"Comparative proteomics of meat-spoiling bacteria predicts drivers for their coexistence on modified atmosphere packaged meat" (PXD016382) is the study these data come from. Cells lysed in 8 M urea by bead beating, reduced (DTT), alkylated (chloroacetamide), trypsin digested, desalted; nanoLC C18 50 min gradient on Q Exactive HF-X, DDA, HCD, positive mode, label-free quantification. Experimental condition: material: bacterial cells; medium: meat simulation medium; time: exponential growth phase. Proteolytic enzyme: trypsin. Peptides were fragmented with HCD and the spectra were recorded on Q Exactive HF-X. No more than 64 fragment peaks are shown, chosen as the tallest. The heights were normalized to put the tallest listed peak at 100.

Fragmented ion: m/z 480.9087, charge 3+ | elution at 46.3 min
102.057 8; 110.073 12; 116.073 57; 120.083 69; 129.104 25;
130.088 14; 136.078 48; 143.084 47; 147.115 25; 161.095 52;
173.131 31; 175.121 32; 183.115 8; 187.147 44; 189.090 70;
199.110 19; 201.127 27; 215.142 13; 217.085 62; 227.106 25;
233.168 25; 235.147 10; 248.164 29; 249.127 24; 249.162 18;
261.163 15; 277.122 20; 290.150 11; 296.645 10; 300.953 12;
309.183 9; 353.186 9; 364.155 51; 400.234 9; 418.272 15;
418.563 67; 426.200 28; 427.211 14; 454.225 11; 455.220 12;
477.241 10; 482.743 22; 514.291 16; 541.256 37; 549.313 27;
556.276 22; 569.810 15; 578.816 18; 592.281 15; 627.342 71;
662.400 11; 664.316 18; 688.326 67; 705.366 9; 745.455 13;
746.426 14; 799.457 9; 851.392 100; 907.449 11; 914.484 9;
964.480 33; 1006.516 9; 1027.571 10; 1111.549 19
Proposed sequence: ISEFLYFNHDR
Match probability: 99%
PTMs: none | Elemental formula: C67H93N17O19 | Intensity explained: 40% | Order not fixed by the main ion series: none
Annotation: y1 175.121; y2 290.150; y3 427.211; y4 541.256; y5 688.326; y6 851.392; y6²⁺ 426.200; y7 964.480; y7²⁺ 482.743; y8 1111.549; y8²⁺ 556.276; y10²⁺ 664.316; b2 201.127; b4 477.241; b2-H2O 183.115; a2 173.131; int SEF 364.155; immonium E 102.057; immonium H 110.073; immonium F 120.083; immonium Y 136.078
Further peaks fit a co-eluting peptide: STPELDHLMAVTK [z=3] - y1 147.115; b2 189.090; y2 248.164; y4 418.272; y5 549.313; y6 662.400; y7 799.457; y8 914.484; y9 1027.571